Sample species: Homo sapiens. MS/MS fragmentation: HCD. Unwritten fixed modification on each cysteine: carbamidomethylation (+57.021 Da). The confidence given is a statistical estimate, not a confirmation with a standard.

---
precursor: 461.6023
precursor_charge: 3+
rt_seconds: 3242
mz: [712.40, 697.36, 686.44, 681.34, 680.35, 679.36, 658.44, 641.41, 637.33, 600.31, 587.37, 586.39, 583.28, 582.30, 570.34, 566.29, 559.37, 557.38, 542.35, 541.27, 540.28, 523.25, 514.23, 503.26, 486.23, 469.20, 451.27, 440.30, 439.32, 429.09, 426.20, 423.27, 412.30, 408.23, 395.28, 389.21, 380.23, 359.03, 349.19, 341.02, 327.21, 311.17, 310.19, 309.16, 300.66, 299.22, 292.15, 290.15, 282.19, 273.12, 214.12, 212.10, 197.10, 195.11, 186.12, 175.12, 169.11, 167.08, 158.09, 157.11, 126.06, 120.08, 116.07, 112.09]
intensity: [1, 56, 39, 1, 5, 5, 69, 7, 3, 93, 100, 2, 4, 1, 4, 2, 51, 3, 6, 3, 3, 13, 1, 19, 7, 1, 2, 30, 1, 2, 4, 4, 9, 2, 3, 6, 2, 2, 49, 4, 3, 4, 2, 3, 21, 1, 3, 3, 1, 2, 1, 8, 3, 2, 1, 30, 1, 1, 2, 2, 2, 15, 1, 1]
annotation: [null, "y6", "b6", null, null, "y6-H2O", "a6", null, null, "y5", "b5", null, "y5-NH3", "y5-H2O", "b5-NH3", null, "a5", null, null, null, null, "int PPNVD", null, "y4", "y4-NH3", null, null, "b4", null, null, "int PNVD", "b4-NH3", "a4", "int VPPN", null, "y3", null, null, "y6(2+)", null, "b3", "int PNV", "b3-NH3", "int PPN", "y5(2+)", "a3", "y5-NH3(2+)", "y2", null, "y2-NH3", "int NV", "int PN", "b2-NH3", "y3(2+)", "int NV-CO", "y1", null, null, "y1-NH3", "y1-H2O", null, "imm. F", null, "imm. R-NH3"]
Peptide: RGLLFVPPNVDR
How sure: 0.99
Next best: nothing close
Molecular formula: C63H103N19O16
Calculated mass: 1381.7830 Da
Cleavages seen: 9 of 11